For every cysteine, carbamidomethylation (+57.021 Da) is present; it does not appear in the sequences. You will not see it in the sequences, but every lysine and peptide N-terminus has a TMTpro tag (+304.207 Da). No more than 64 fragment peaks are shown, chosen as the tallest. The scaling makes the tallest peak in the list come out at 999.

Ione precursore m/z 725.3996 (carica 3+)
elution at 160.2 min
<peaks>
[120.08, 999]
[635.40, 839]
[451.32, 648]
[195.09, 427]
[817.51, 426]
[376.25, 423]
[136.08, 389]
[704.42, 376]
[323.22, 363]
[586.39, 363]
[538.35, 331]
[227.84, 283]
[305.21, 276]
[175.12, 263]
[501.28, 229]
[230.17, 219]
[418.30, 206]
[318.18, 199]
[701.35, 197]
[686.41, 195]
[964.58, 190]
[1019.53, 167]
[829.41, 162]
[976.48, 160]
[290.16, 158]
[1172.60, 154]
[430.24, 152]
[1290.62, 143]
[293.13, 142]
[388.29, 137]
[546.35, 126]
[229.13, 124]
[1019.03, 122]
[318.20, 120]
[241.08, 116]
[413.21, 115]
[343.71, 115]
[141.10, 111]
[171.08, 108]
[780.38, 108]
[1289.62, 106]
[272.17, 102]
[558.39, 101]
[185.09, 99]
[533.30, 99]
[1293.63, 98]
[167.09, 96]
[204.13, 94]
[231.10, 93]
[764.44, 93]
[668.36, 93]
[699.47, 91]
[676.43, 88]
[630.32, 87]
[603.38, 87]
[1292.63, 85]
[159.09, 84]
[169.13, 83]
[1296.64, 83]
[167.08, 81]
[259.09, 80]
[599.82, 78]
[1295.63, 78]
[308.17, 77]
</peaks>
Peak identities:
Imm-F	120.08
cleaved tag	305.21
y3++	318.20
b1+	418.30
y1+	451.32
y2+	538.35
b2+	546.35
b3+	603.38
y3+	635.40
a4+	676.43
b4-H2O+	686.41
b4+	704.42
y4+	764.44
b5+	817.51
b6+	964.58
Candidates:
* LQGTLFSTEEEPSK (almost certain)
Modifications: only the fixed ones; Molecular formula: C84[13C]14H158N18[15N]4O32; Monoisotopic mass: 2173.1764 Da; Share of listed intensity explained: 40%; Backbone bonds with an ion: 10 of 13; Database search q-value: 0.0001; Source protein: Carbonic anhydrase 14 (CA14, Q9ULX7); Protein positions: 244-257; Measured neutral mass: 2173.177 Da

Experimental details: Derived from Homo sapiens. Experimental condition: method: TMTpro 18-plex, Orbitrap HCD MS2. Digestion: trypsin. Tandem mass spectra were obtained by HCD.